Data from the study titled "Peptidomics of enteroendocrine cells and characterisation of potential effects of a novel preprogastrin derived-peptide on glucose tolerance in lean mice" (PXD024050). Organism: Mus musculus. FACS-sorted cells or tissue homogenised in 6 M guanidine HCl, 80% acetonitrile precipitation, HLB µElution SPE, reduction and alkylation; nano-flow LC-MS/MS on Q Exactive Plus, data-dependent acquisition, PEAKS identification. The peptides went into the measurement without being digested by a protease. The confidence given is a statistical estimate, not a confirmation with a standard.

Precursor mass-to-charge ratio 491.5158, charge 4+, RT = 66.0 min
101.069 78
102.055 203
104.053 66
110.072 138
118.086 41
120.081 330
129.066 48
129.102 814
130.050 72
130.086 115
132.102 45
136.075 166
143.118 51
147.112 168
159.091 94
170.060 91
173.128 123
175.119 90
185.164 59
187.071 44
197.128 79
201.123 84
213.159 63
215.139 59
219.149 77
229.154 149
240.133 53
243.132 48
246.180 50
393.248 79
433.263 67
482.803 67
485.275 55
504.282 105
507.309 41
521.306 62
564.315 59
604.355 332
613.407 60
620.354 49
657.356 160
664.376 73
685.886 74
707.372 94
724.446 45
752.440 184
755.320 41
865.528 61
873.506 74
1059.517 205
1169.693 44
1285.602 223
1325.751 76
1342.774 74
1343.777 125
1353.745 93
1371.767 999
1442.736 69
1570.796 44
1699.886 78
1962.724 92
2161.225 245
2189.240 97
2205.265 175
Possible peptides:
1. KEIEKKLEEEGEQFVK (high)
PTMs: none; Theoretical neutral mass: 1962.0310 Da; Explained intensity: 33%; Backbone bonds with an ion: 7 of 15; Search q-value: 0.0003; Taxon: Mus musculus; Order not shown by the fragments: K1-E9
Peak labels:
147.11: y1
246.18: y2
393.25: y3
197.13: y3^2+
521.31: y4
707.37: y6
564.32: b9^2+
657.36: b11^2+
1442.74: b12
1570.80: b13
129.10: y1-H2O
130.09: y1-NH3
229.15: y2-NH3
504.28: y4-NH3
240.13: b2-H2O
102.06: imm E
120.08: imm F